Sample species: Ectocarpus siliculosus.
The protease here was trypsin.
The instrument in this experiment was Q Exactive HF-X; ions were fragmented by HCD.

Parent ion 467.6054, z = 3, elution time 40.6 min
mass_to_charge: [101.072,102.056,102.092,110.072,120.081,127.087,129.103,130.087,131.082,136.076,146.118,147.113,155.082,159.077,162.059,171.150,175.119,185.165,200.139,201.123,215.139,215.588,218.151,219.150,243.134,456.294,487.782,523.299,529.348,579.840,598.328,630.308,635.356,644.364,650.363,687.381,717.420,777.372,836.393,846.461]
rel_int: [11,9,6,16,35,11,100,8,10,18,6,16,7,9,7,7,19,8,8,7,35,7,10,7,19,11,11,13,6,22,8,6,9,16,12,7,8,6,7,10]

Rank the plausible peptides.
LELAKELEEKAK, 0.99

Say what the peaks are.
imm. E = 102.06; y1-H2O = 129.10; y1-NH3 = 130.09; y1 = 147.11; y2-H2O = 200.14; y2-NH3 = 201.12; a2 = 215.14; y2 = 218.15; b2 = 243.13; y8 2+ = 487.78; y9 2+ = 523.30; y10 2+ = 579.84; y11-H2O 2+ = 635.36; y11 2+ = 644.36; y6 = 717.42; y7 = 846.46

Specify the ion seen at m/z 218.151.
m/z 218.151 is due to y2, that is, the last 2 residues (AK), charge 1+.

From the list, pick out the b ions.
b2.

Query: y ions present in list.
y1, y2, y6, y7, y8, y9, y10 and y11.